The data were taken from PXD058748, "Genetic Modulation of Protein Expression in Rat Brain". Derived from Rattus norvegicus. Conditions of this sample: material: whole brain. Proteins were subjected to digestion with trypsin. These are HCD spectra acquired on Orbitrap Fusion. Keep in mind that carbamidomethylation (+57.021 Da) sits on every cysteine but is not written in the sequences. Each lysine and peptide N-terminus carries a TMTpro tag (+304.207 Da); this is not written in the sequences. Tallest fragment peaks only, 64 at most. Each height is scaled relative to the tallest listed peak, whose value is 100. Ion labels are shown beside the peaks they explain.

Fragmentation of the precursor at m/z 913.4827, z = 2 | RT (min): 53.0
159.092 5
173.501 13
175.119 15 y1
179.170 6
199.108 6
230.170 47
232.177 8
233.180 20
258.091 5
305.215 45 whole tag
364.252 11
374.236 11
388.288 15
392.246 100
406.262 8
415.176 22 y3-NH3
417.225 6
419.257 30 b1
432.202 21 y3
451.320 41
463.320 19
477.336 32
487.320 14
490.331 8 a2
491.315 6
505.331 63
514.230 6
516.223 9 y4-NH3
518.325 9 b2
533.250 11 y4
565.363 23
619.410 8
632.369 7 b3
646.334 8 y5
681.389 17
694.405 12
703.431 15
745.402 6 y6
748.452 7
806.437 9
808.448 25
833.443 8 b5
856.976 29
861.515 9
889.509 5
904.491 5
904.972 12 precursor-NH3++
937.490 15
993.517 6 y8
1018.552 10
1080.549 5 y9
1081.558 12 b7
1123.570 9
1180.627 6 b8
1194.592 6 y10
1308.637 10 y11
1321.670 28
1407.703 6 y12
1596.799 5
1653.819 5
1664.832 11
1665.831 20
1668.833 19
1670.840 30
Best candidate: NVNNSFTVITPCR 99%
Calculated monoisotopic mass: 1824.9477 Da
Explained intensity: 26%
Bond coverage: 10 of 12
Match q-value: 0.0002
Protein: Diacylglycerol kinase (Dgkd, A0ABK0M875)
Protein's organism: Rattus norvegicus
Observed mass: 1824.951 Da
Probably mixed in: SLPTWENENK, charge 2, m/z 913.50; its peaks: y1 451.320, b2 505.331, y2 565.363, y3 694.405, b4 703.431, y4 808.448, b5 889.509, y5 937.490, b6 1018.552, y6 1123.570, y8 1321.670